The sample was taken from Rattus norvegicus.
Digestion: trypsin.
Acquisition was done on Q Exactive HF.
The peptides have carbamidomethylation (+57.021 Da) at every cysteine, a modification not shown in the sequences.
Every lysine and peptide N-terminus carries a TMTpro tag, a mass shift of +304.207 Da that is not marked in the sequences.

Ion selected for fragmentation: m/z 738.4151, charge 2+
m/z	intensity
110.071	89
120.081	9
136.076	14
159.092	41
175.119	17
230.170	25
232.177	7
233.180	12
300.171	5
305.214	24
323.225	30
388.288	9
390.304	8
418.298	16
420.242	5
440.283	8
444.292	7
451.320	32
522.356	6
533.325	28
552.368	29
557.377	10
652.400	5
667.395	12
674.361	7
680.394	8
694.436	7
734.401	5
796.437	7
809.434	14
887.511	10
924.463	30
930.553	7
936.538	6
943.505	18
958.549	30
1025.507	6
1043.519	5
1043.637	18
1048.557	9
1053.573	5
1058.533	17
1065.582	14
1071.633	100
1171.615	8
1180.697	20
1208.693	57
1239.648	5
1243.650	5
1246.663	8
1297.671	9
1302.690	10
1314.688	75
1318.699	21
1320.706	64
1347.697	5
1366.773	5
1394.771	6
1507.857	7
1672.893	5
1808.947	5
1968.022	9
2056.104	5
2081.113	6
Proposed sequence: LDFEDTK
Match probability: 99%
PTMs: only the fixed ones
Formula: C54[13C]14H108N10[15N]4O21
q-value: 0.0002
Protein: Protocadherin gamma-C3 (Pcdhgc3, I6LBX8)
Order taken from the database: none
Ions assigned: F immonium (120.081), cleaved tag (305.214), a1 (390.304), b1 (418.298), y1 (451.320), b2 (533.325), y2 (552.368), a3 (652.400), y3 (667.395), b3 (680.394), y4 (796.437), b4 (809.434), b5 (924.463), y5 (943.505), b6 (1025.507), y6 (1058.533)